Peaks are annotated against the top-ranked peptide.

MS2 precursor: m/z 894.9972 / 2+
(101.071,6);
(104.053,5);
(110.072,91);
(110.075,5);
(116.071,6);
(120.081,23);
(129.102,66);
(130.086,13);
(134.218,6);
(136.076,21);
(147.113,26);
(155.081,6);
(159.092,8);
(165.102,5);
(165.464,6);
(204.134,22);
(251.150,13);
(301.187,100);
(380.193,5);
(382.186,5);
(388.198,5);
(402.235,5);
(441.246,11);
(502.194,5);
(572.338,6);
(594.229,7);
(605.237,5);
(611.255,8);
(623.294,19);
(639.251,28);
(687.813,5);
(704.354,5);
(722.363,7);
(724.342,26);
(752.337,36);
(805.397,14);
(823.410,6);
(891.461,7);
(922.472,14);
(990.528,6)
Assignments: 101.071 imm Q, 129.102 y1-H2O, 130.086 y1-NH3, 136.076 imm Y, 147.113 y1, 204.134 y2, 301.187 y3, 388.198 b3-H2O, 402.235 y4, 441.246 y5-H2O, 572.338 y6, 891.461 b8, 990.528 b9
Candidates:
1. KYNSLGDLVQVLGTPGK, 90%
Modified residues: none
Molecular formula: C80H133N21O25
Monoisotopic mass: 1787.9781 Da
Explained intensity: 44%
Backbone bonds with an ion: 7 of 16
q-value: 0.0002
Order taken from the database: K1-L8, Q10-V11, L12-G13

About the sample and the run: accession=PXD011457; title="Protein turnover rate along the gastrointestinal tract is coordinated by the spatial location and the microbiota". The origin of the sample is Mus musculus. The sample: fraction: SAX fraction pH 3. Digestion was done with trypsin. Fragmentation used: HCD.